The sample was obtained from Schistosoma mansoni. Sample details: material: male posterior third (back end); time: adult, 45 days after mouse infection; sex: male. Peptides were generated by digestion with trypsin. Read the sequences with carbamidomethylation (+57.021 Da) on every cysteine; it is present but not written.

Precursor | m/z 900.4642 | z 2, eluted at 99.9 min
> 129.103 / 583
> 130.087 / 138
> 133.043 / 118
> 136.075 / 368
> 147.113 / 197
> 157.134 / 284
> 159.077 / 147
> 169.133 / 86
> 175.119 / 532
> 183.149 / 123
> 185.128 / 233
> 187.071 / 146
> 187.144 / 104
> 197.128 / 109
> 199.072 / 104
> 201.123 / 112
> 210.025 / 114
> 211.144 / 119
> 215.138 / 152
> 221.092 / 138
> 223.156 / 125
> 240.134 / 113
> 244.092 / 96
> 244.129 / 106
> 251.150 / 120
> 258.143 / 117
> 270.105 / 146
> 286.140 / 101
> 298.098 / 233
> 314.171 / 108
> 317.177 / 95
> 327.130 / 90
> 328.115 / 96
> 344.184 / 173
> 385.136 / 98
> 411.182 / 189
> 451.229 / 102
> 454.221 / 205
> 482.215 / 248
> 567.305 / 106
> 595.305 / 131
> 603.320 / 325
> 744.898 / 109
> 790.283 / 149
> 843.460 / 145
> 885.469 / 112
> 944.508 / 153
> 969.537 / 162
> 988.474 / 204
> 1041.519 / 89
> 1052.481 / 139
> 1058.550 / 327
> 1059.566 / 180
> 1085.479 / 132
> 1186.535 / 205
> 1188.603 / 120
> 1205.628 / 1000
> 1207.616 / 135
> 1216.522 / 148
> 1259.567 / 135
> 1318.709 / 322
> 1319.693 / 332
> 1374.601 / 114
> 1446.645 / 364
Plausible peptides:
1) ALCHLFNTGQGVVIDR, probability 90%
PTMs: only the fixed ones; Theoretical neutral mass: 1798.9148 Da; Error: -0.6 ppm; Matched intensity: 38%; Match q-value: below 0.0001; From protein: Putative nadh-ubiquinone oxidoreductase 42 kD subunit (G4VN60); Protein positions: 165-180; Protein's organism: Schistosoma mansoni; Order taken from the database: A1-L2, C3-H4, G9-D15
Peak annotations: 133.043 [imm. C(cam)], 157.134 [a2], 175.119 [y1], 185.128 [b2], 411.182 [internal-LCH], 454.221 [a4], 482.215 [b4], 567.305 [a5], 595.305 [b5], 603.320 [y11++], 843.460 [y8], 944.508 [y9], 1041.519 [y10-NH3], 1058.550 [y10], 1188.603 [y11-NH3], 1205.628 [y11], 1318.709 [y12]